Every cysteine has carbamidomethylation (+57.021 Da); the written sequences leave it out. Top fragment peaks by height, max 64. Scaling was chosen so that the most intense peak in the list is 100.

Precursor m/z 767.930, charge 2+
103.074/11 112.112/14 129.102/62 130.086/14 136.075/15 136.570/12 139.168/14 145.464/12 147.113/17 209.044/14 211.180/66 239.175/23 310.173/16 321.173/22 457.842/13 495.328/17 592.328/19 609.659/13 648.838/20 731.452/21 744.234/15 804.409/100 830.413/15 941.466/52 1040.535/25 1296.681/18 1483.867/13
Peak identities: y(1)+ (147.113), y(3)+ (321.173), y(6)+ (592.328), y(8)+ (804.409), y(9)+ (941.466), y(10)+ (1040.535), y(12)+ (1296.681), y(12)++ (648.838), b(2)+ (239.175), b(4)+ (495.328), b(6)+ (731.452), y(1)-H2O+ (129.102), y(1)-NH3+ (130.086), a(2)+ (211.180)
Peptide call: [+26.0157]-VLKQVHPDTGISSK
Assignment confidence: fair

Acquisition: Taxonomy: Homo sapiens. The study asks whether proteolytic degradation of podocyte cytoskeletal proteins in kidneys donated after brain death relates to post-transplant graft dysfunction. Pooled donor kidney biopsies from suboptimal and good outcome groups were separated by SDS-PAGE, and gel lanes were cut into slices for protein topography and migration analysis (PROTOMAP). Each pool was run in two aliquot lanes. Proteins were cut into peptides with trypsin. The peptides were measured on Q Exactive HF.